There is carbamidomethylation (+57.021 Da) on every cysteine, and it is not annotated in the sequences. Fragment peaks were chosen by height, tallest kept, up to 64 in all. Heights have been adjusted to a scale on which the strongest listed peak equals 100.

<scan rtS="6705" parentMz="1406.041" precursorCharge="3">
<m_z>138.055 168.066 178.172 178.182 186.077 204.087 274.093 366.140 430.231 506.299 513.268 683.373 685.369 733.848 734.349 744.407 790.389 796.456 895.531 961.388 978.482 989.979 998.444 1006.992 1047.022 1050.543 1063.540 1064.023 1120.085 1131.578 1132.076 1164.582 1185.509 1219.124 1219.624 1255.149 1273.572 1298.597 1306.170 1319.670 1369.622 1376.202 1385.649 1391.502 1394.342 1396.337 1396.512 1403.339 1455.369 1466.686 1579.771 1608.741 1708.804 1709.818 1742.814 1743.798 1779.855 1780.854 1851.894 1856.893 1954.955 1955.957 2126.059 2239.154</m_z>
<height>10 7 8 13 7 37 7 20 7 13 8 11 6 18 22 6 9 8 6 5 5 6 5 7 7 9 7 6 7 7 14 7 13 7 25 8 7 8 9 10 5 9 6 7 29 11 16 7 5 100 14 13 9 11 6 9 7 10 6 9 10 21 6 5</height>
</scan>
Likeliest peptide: LQYSLDYDFQNNQLLVGIIQAAELPALDM(ox)GGTSDPYVK
Estimated probability: 0.65
Could also be: IQYSLDYDFQNNQLLVGIIQAAELPALDM(ox)GGTSDPYVK, probability 0.25
The I/L forms fit the peaks equally well.
Neutral mass: 4215.101 Da
Peak annotations (best match):
1466.69,y14
734.35,y14++ 13C
1955.96,b16 13C
733.85,y14++
1132.08,y22++ 13C
1579.77,y15
506.30,y4
1185.51,y11
1709.82,y16 13C
1954.96,b16
1780.85,y17 13C
1708.80,y16
790.39,y15++
1298.60,y12
1131.58,y22++
1779.86,y17
1273.57,b10
1742.81,b14
989.98,y19++
998.44,b8
1369.62,y13

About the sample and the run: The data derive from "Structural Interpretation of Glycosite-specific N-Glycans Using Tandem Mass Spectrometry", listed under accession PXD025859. Experimental condition: organism: Mus musculus; material: brain; treatment: untreated; extract: MAX glycopeptide enrichment. The digestion used trypsin. Note that the data were acquired on Orbitrap Fusion Lumos with HCD fragmentation.